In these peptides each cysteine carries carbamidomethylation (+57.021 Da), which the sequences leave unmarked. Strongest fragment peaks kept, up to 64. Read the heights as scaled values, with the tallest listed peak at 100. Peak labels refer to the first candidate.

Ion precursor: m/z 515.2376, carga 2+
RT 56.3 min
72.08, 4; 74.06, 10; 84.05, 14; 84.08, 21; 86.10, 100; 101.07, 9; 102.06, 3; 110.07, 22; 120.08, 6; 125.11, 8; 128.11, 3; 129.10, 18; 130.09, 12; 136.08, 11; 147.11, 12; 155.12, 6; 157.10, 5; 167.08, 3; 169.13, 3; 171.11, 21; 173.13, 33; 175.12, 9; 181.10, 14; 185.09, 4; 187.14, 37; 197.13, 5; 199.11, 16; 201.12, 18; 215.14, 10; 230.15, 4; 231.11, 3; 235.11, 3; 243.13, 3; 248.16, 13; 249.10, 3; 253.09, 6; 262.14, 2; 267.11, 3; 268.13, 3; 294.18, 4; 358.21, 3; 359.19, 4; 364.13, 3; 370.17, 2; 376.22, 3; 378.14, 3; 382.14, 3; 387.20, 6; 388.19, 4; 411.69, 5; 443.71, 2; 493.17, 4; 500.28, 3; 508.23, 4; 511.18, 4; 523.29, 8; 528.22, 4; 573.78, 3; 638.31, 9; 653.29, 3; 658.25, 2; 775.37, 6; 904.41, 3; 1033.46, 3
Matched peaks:
147.11 y1 +K
262.14 y2 +D
653.29 y5 +PYM
129.10 y1-18
130.09 y1-17
101.07 a1
74.06 immonium T
84.05 immonium Q-17
84.08 immonium K-17
120.08 immonium F
136.08 immonium Y
Top candidate: QFTPYMDK
Est. probability: 90%
Formula: C47H68N10O14S
Calculated mass: 1028.4637 Da
Mass error: -3.0 ppm
Share of listed intensity explained: 20%
Protein match: ATP synthase gamma chain (atpG, Q99SF4)
Protein positions: 41-48
Residues whose order the peaks leave open: Q1-T3, P4-M6
Probable second peptide in the scan: LSPTIEEHDFQTK, charge 3, m/z 515.59; its peaks: b2 201.12, y2 248.16, y3 376.22, y4 523.29, y5 638.31, y6 775.37, y7 904.41, y8 1033.46

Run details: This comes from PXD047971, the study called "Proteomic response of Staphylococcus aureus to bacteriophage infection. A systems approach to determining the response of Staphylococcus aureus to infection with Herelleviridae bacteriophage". The sample comes from Staphylococcus aureus. Conditions of this sample: strain: SA191REV (sequence type 239); material: cells; medium: LB. Proteolysis: trypsin. Mass spectrometer used: Q Exactive HF.